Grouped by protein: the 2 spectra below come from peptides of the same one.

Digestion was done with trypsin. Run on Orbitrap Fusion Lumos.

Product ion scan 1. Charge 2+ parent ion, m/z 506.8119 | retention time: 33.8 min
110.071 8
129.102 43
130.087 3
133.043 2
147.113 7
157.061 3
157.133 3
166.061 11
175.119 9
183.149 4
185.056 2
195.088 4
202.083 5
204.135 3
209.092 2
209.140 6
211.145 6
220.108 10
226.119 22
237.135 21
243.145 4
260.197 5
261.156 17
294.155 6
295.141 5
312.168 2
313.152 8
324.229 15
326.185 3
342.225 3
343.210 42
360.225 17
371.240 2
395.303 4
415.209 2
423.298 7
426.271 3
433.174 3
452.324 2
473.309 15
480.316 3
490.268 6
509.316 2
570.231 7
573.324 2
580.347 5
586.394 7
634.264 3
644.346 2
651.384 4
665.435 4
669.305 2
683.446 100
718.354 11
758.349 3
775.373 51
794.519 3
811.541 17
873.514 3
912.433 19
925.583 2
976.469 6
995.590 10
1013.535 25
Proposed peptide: SNKPILVGGK - near certain
Peaks accounted for: {"129.102": "y1-H2O", "130.087": "y1-NH3", "147.113": "y1", "185.056": "b2-NH3", "202.083": "b2", "204.135": "y2", "243.145": "y3-H2O", "261.156": "y3", "312.168": "b3-H2O", "313.152": "b3-NH3", "324.229": "int PIL", "342.225": "y7++", "360.225": "y4", "423.298": "int PILV", "452.324": "int KPIL", "473.309": "y5", "480.316": "int PILVG", "586.394": "y6", "683.446": "y7", "794.519": "y8-NH3", "811.541": "y8", "925.583": "y9"}

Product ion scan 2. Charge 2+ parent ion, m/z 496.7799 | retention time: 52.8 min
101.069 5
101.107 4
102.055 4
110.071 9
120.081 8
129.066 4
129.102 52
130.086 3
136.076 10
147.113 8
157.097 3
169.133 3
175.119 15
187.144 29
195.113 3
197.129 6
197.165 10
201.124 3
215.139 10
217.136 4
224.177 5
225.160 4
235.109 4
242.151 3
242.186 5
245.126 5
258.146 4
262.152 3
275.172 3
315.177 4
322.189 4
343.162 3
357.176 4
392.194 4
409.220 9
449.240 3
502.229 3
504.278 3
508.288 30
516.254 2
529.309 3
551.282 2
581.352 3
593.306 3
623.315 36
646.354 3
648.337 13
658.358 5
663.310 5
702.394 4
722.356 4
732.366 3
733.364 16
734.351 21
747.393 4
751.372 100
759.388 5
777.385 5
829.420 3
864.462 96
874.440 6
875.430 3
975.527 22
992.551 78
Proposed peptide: KLQDVFSR - near certain
Peaks accounted for: {"101.107": "a1", "120.081": "imm(F)", "175.119": "y1", "224.177": "b2-H2O", "225.160": "b2-NH3", "235.109": "int FS", "242.151": "int LQ", "242.186": "b2", "245.126": "y2-NH3", "262.152": "y2", "343.162": "int QDV", "357.176": "int LQD", "392.194": "y3-NH3", "409.220": "y3", "508.288": "y4", "623.315": "y5", "733.364": "y6-H2O", "734.351": "y6-NH3", "751.372": "y6", "864.462": "y7", "992.551": "prec"}

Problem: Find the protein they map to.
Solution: Glucose-6-phosphate isomerase (g.34572, A0A1B6GA07, Cuerna arida).

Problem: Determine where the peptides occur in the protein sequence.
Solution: KLQDVFSR (15-22), SNKPILVGGK (111-120).

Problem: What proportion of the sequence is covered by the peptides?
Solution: 18 out of 179 residues (10%).